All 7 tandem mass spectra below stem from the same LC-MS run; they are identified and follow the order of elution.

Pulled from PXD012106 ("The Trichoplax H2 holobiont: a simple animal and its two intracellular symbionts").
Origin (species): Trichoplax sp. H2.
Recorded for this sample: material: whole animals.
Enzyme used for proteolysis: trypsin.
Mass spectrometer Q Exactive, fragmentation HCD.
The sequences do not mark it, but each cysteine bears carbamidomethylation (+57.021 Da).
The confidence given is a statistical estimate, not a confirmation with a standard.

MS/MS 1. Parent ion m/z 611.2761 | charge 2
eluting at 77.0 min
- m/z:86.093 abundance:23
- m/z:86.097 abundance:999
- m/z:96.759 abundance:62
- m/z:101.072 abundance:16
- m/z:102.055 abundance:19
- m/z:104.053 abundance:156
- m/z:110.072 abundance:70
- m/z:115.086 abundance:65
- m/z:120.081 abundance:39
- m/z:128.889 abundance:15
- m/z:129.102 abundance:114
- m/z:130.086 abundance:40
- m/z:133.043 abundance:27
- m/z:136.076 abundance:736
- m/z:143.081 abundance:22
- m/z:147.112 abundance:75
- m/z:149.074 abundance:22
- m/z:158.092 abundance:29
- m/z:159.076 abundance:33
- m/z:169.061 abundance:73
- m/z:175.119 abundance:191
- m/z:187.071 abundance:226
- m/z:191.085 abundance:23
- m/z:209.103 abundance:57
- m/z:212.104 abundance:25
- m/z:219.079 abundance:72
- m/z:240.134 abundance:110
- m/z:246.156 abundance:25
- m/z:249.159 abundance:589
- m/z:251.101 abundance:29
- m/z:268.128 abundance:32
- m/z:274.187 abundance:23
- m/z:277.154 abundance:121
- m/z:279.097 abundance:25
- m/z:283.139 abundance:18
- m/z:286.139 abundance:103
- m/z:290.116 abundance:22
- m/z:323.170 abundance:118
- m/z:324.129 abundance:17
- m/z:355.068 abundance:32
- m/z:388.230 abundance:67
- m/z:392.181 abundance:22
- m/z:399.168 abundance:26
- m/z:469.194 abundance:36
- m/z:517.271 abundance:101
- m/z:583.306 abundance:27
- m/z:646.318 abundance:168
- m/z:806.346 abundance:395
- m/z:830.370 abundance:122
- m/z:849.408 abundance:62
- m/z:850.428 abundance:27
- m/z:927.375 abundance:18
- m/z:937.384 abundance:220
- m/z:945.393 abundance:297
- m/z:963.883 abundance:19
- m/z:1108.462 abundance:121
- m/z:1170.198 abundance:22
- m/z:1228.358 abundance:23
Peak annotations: y1 +K at 147.112, y5 at 583.306, y7 +SC at 830.370, y8 +D at 945.393, y9 +Y at 1108.462, b2 +IY at 277.154, b3 +D at 392.181, y1-H2O at 129.102, y1-NH3 at 130.086, a2 at 249.159, internal-SY at 251.101, internal-YD at 279.097, imm(L/I) at 86.097, imm(C(cam)) at 133.043, imm(Y) at 136.076
Best hit: IYDSCSSYVK [firm]
Modifications: only the fixed ones | Source protein: Glutamyl-tRNA synthetase (TRIADDRAFT_54976, B3RQG2)
Probable second peptide in the scan: EGVMCEENVR, charge 2, m/z 611.76; its peaks: y1 at 175.119, b2 at 187.071, y2 at 274.187, b3 at 286.139, y3 at 388.230, y4 at 517.271, y5 at 646.318, y6 at 806.346, y7 at 937.384

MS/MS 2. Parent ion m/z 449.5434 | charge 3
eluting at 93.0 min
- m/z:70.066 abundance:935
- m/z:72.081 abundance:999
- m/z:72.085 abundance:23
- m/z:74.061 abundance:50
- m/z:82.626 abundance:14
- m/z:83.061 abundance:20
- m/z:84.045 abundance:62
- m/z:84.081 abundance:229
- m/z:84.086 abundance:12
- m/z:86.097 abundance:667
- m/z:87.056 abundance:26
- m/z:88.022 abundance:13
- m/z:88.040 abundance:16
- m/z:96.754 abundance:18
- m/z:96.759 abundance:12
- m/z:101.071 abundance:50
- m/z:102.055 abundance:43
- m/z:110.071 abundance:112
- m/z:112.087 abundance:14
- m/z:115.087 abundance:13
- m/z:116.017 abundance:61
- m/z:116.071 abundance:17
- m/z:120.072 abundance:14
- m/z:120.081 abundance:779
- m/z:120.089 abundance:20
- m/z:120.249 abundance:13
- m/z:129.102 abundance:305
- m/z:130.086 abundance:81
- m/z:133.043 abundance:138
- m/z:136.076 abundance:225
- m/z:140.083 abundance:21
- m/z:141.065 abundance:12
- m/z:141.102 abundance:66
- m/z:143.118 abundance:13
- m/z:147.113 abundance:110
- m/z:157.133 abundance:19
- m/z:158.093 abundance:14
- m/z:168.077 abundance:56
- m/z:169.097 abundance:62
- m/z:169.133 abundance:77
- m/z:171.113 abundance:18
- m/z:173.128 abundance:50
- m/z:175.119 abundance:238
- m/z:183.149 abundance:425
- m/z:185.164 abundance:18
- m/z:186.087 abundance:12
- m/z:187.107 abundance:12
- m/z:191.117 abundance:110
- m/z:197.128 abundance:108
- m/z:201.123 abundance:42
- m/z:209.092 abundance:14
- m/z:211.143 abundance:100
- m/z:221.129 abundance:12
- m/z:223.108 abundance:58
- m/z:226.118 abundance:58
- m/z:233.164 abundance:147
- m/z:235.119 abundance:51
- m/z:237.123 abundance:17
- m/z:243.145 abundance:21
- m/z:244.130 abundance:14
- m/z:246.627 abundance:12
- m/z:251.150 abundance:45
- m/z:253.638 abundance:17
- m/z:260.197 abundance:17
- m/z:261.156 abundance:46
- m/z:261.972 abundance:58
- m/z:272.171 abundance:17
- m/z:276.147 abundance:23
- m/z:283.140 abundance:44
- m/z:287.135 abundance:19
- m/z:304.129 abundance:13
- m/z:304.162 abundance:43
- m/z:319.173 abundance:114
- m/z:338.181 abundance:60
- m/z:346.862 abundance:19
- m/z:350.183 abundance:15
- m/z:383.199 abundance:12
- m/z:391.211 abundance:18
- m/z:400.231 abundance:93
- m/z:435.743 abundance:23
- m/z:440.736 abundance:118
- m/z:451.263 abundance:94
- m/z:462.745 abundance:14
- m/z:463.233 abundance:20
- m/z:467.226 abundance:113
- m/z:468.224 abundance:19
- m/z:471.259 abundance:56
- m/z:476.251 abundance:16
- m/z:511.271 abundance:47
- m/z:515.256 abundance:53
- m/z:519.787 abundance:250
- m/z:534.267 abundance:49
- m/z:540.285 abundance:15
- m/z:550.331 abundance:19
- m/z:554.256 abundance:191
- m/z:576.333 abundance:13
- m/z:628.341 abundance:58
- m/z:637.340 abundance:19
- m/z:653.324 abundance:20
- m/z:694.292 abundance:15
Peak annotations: y1 +R at 175.119, y2 +E at 304.162, y3 +Y at 467.226, y4 +S at 554.256, y5 +V at 653.324, b4 at 463.233, b5 +A at 534.267, b6 +C at 694.292, y1-NH3 at 158.093, y2-NH3 at 287.135, a1 at 88.040, internal-VS-H2O at 169.097, internal-VS at 187.107, internal-PH at 235.119, internal-HL at 251.150, imm(P) at 70.066, imm(V) at 72.081, imm(E-H2O) at 84.045, imm(L/I) at 86.097, imm(E) at 102.055, imm(H) at 110.071, imm(R-NH3) at 112.087, imm(C(cam)) at 133.043, imm(Y) at 136.076
Best hit: DPHLACVSYER [firm]
Modifications: only the fixed ones | Source protein: Clathrin heavy chain (TRIADDRAFT_51044, B3SAN9)

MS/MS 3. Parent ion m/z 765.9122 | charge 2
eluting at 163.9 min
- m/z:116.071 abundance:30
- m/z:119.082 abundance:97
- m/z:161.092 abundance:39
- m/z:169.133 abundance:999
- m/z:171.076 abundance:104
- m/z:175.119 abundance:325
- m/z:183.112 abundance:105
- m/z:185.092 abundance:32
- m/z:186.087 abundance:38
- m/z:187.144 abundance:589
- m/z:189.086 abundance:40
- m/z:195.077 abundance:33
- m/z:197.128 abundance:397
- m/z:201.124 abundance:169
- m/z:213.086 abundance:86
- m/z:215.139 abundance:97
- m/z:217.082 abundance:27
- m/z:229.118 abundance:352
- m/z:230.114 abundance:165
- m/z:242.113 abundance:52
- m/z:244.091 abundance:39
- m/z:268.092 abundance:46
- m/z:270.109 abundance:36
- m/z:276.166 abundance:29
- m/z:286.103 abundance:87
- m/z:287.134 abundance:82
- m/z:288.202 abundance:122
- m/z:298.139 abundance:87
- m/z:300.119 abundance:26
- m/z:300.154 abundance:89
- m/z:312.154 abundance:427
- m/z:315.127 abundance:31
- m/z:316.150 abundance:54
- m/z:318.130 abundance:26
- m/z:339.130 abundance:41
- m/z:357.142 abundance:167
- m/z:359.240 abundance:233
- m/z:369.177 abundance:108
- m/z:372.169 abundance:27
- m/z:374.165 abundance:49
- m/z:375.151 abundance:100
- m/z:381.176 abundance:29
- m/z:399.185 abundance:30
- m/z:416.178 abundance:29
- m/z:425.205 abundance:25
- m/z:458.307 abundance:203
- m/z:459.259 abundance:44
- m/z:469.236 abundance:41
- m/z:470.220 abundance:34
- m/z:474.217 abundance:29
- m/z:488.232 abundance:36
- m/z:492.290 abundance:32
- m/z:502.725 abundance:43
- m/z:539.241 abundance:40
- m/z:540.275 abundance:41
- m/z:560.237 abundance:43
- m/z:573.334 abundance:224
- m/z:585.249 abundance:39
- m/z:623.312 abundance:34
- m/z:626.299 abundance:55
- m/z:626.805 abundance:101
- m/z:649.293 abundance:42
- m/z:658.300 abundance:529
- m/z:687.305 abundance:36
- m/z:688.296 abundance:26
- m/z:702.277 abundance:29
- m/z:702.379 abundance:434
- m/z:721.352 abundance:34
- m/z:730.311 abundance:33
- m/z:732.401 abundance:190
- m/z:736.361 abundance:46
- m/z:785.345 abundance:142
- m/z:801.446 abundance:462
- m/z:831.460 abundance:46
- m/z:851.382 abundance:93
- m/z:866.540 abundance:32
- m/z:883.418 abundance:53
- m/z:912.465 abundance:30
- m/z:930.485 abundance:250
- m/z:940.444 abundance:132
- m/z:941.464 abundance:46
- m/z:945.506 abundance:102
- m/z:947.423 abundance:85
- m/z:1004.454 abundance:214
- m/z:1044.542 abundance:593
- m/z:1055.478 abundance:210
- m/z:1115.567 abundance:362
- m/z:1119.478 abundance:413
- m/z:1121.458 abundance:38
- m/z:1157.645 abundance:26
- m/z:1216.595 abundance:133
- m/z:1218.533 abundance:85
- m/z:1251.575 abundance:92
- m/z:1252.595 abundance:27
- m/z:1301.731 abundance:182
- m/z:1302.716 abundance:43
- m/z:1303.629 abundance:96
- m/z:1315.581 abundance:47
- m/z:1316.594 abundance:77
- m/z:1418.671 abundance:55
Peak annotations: y1 +R at 175.119, y2 +L at 288.202, y4 +NG at 459.259, y7 +SSV at 732.401, y8 +V at 831.460, y9 +N at 945.506, y11 +IV at 1157.645, y13 +GS at 1301.731, b2 +TQ at 230.114, b3 +G at 287.134, b4 +S at 374.165, b2-NH3 at 213.086, b3-NH3 at 270.109, b4-NH3 at 357.142, b5-H2O at 469.236, b5-NH3 at 470.220
Best hit: TQGSIVNVSSVNGLR [good]
Modifications: none | Source protein: Uncharacterized protein (TRIADDRAFT_63298, B3RXK7)
Probable second peptide in the scan: IDSTANEVEDVAIR, charge 2, m/z 766.38; its peaks: b2 at 229.118, b3 at 316.150, y3 at 359.240, y4 at 458.307, b5 at 488.232, y5 at 573.334, y6 at 702.379, y7 at 801.446, y8 at 930.485, y10 at 1115.567, y13 at 1418.671

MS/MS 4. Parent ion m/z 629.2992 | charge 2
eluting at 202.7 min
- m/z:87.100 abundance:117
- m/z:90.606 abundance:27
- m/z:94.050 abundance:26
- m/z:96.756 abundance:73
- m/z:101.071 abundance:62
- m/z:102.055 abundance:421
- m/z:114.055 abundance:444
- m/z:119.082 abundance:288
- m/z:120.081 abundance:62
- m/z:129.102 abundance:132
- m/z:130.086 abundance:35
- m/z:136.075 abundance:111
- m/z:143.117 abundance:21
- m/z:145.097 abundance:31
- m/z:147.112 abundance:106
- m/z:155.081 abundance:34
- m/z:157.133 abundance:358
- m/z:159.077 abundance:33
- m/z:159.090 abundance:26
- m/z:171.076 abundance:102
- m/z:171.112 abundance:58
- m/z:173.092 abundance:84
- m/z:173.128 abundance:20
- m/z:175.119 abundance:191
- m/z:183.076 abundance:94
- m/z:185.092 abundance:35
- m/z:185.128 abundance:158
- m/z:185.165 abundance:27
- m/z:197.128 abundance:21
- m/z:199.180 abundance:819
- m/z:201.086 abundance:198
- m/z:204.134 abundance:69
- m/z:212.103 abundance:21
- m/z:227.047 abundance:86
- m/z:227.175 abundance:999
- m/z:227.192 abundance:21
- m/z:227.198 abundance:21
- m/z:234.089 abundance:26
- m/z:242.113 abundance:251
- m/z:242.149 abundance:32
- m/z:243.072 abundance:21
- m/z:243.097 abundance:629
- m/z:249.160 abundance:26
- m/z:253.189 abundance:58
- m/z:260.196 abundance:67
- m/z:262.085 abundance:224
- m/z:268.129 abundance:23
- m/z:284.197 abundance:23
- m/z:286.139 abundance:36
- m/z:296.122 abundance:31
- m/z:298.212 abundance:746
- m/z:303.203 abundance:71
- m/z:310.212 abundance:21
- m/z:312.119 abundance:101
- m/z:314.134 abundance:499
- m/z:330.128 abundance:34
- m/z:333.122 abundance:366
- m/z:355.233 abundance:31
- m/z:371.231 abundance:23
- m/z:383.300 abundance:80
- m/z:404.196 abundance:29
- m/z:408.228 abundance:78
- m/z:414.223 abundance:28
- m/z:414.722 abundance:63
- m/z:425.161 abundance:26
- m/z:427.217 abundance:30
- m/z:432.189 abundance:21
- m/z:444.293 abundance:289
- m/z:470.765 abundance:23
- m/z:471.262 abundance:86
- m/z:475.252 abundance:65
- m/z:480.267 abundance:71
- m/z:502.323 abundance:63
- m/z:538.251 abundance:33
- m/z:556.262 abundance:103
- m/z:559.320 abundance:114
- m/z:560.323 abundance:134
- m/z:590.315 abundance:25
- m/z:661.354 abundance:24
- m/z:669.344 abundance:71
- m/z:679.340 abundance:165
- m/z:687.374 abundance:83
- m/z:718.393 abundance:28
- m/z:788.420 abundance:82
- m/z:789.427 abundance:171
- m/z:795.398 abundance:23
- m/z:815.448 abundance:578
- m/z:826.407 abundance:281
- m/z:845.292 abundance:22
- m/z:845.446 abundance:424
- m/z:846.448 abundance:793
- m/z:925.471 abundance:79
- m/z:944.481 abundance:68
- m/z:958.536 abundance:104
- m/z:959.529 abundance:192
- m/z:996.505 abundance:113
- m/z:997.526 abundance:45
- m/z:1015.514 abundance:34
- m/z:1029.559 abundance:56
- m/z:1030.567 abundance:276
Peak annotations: y1 +K at 147.112, y2 +G at 204.134, y3 +V at 303.203, y5 +GD at 475.252, y7 +GF at 679.340, y8 +F at 826.407, y9 +V at 925.471, y10 +A at 996.505, b2 +TC at 262.085, b3 +A at 333.122, b4 +V at 432.189, y1-H2O at 129.102, y1-NH3 at 130.086, a2 at 234.089, a4 at 404.196, imm(F) at 120.081
Best hit: TCAVFGFGDVGK [good]
Modifications: only the fixed ones | Source protein: Adenosylhomocysteinase (TRIADDRAFT_63278, B3RVD8)

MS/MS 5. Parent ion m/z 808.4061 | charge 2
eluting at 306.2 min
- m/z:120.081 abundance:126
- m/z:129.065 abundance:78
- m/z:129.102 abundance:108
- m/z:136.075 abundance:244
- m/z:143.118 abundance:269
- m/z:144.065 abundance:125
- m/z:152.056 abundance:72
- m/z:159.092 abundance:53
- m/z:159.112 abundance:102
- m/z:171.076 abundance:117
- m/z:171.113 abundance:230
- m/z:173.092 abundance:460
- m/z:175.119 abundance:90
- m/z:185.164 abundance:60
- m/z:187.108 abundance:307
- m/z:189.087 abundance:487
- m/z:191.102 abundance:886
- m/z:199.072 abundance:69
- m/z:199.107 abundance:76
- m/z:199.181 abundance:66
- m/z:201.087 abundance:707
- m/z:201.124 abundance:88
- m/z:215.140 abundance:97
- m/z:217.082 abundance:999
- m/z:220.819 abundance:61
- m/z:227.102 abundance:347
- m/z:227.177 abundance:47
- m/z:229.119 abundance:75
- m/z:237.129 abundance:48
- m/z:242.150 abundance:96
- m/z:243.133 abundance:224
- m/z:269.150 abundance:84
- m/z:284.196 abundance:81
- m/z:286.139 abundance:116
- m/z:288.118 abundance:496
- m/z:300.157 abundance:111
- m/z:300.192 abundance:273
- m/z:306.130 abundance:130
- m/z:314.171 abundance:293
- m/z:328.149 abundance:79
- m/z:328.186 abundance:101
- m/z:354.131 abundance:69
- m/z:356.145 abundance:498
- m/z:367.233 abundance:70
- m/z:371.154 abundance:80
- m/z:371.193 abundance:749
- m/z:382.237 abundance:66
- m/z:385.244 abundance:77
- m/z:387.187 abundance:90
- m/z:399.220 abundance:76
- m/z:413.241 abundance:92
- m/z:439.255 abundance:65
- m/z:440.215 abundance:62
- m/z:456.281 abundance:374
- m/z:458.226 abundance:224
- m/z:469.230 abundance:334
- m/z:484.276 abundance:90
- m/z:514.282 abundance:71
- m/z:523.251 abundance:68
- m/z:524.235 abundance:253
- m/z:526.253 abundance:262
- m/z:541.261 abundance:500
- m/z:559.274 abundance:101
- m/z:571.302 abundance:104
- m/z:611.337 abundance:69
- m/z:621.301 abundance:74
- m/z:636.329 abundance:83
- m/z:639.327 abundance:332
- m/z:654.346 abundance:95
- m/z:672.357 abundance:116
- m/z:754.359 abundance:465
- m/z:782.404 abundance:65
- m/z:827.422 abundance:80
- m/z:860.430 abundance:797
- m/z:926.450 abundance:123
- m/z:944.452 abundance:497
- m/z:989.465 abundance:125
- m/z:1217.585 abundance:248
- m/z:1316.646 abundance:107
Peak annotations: y2 +TA at 191.102, y3 +D at 306.130, y9 at 944.452, b2 +AE at 201.087, b3 +L at 314.171, b4 +G at 371.193, b5 +I at 484.276, b6 +S at 571.302, b7 +T at 672.357, y3-H2O at 288.118, y5-H2O at 458.226, y9-H2O at 926.450, b7-H2O at 654.346, a2 at 173.092, a5 at 456.281, internal-LGI at 284.196, internal-STP at 286.139, internal-ELG at 300.157, internal-TPE at 328.149, internal-PEE at 356.145, internal-GIDT at 387.187, internal-ELGI at 413.241, internal-PEEL at 469.230, internal-PEELG at 526.253
Best hit: AELGISTPEELGIDTA [firm]
Modifications: none | Source protein: Cytochrome c oxidase subunit 5A, mitochondrial (TRIADDRAFT_22356, B3RT21)

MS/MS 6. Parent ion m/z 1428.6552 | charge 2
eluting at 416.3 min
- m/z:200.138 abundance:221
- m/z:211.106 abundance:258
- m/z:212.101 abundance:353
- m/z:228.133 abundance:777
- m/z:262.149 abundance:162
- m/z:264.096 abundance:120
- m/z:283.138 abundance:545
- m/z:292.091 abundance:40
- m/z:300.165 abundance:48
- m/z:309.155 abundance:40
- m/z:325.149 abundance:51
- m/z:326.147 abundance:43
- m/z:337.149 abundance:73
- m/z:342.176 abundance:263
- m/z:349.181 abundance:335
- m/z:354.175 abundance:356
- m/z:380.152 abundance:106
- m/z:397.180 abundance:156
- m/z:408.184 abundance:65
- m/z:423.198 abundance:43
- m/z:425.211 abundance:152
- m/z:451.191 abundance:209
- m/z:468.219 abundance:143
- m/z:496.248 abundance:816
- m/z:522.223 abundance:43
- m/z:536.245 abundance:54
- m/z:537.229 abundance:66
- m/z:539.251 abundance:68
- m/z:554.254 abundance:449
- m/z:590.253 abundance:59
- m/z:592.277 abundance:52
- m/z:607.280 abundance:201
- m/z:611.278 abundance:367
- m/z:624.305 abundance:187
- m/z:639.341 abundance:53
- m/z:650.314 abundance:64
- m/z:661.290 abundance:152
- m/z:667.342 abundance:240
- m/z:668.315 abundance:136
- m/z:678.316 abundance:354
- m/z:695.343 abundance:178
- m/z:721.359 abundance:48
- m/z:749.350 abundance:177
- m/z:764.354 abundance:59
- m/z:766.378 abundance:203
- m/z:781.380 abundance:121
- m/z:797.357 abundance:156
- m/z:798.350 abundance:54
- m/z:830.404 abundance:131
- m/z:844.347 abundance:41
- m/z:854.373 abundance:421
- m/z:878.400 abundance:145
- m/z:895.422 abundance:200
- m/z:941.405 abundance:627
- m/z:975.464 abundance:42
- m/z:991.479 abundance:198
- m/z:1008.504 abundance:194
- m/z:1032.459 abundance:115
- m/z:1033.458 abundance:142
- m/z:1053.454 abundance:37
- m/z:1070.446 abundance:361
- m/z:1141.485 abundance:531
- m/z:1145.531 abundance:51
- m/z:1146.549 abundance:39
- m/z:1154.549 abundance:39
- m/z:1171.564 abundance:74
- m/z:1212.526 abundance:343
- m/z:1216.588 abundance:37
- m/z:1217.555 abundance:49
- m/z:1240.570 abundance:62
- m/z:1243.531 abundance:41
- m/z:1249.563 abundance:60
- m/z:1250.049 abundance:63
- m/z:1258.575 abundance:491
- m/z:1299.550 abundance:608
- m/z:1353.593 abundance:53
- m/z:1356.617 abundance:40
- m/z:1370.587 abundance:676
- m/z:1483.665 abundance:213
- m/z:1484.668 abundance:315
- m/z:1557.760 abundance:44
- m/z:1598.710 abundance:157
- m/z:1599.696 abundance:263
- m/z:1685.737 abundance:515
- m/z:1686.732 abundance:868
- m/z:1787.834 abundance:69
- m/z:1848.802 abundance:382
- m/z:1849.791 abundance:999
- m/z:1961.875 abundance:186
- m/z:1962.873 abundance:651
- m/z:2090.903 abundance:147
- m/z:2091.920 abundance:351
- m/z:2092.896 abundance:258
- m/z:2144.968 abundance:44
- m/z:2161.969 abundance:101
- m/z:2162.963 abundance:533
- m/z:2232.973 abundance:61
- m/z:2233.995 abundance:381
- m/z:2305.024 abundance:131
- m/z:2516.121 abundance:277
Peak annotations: y2 +SR at 262.149, y3 +S at 349.181, y4 +F at 496.248, y5 +D at 611.278, y6 +W at 797.357, y7 +G at 854.373, y8 +S at 941.405, y9 +E at 1070.446, y10 +A at 1141.485, y11 +A at 1212.526, y12 +S at 1299.550, y13 +A at 1370.587, y14 +I at 1483.665, y15 +D at 1598.710, y16 +S at 1685.737, y17 +Y at 1848.802, y18 +L at 1961.875, y19 +E at 2090.903, y20 +A at 2161.969, y21 +A at 2232.973, b2 +NL at 228.133, b3 +N at 342.176, b6 +PNA at 624.305, b7 +A at 695.343, b8 +A at 766.378, b9 +E at 895.422, b10 +L at 1008.504, b11 +Y at 1171.564, b15 at 1557.760, y24-NH3²⁺ at 1249.563, b2-NH3 at 211.106, b3-NH3 at 325.149, b5-NH3 at 536.245, b6-NH3 at 607.280, b7-NH3 at 678.316, b8-NH3 at 749.350, b9-NH3 at 878.400, b10-NH3 at 991.479, b11-NH3 at 1154.549, a2 at 200.138, internal-NP at 212.101, internal-PNA at 283.138, internal-NPN at 326.147, internal-PNAA at 354.175, internal-NPNA at 397.180, internal-PNAAA at 425.211, internal-PNAAAE at 554.254, y14+i at 1484.668, y16+i at 1686.732, y19+i at 2091.920
Best hit: NLNPNAAAELYSDIASAAESGWDFSSR [firm]
Modifications: none | Source protein: Trehalase (TRIADDRAFT_64009, B3RZE8)

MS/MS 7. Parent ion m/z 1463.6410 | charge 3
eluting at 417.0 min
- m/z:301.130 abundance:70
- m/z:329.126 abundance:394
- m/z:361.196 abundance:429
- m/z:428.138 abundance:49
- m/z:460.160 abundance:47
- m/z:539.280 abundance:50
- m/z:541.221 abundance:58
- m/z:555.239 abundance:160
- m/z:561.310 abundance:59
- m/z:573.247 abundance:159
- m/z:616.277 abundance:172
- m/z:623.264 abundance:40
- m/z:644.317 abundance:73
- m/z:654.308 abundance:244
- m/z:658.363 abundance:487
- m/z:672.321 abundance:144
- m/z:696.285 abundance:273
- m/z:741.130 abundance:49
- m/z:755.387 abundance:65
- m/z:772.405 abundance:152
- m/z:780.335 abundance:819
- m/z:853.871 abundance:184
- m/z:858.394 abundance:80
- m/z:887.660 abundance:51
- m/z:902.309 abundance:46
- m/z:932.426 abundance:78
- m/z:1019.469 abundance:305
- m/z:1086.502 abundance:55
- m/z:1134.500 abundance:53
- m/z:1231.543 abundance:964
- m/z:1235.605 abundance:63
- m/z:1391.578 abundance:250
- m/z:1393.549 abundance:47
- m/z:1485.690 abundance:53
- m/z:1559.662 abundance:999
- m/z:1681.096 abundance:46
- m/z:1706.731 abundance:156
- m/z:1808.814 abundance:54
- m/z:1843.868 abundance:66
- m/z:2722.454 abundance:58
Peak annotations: y2 +WR at 361.196, y4 +SL at 561.310, y5 +P at 658.363, y6 +N at 772.405, y7 +C at 932.426, y8 +S at 1019.469, y9 +D at 1134.500, y10 +P at 1231.543, y10²⁺ at 616.277, y11 +C at 1391.578, y11²⁺ at 696.285, y13 +PA at 1559.662, y13²⁺ at 780.335, y14 +F at 1706.731, y14²⁺ at 853.871, b5 at 460.160, b6 +L at 573.247, b7 +V at 672.321, b8 +W at 858.394, b10 +DL at 1086.502, y6-NH3 at 755.387, b6-H2O at 555.239, b7-H2O at 654.308, a7 at 644.317, internal-PAC at 329.126
Best hit: DGTGELVWDLTQYDFQQQLDDNTFPACPDSCNPSLWR [good]
Modifications: only the fixed ones | Source protein: Metallo-beta-lactamase domain-containing protein (TRIADDRAFT_37642, B3RTI2)